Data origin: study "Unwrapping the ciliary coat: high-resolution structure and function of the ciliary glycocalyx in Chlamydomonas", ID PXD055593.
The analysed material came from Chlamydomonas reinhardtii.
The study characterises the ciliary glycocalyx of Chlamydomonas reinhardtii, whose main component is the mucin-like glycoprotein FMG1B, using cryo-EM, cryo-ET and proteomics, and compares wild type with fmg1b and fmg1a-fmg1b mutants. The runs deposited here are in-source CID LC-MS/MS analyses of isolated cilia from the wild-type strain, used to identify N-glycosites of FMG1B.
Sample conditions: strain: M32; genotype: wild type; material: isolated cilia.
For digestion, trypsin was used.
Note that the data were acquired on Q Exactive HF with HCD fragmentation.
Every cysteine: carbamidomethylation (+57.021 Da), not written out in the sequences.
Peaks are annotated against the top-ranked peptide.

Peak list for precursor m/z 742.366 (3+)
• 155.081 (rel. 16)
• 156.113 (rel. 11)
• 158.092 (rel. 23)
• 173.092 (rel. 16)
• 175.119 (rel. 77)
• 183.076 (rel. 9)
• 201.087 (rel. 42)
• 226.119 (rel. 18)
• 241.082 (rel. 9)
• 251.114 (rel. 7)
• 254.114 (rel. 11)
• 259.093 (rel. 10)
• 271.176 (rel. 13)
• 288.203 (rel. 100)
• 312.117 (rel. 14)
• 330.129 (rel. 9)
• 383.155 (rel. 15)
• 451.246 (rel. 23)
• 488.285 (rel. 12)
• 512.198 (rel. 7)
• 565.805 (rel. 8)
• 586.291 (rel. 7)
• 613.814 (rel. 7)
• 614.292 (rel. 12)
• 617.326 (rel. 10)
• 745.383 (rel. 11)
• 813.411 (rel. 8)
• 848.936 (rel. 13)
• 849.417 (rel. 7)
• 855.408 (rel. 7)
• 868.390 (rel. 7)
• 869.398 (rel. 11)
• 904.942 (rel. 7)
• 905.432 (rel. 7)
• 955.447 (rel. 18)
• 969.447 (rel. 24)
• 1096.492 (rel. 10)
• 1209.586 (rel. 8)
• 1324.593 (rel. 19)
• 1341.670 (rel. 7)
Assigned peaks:
mz,ion
175.119,y1
288.203,y2
488.285,y4
617.326,y5
745.383,y6
451.246,y7++
183.076,b2
254.114,b3
383.155,b4
512.198,b5
1096.492,b10
1209.586,b11
1324.593,b12
869.398,b15++
969.447,b17++
158.092,y1-NH3
271.176,y2-NH3
813.411,y13-NH3++
848.936,y14-NH3++
155.081,a2
226.119,a3
173.092,int. AE-CO
201.087,int. AE
241.082,int. EE-H2O
259.093,int. EE
312.117,int. AEE-H2O
330.129,int. AEE
Hits: {"[-17.0265]-QAAEEAERVELDRQEAEIR": "99%"}
Modifications: cyclisation to pyroglutamate on the N-terminus; Calculated monoisotopic mass: 2224.0720 Da; Cleavages seen: 12 of 18; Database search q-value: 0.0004; From protein: Trichohyalin-plectin-homology domain-containing protein (CHLRE_02g078550v5, A0A2K3E0E3); Residues: 64-82; Neutral mass: 2224.076 Da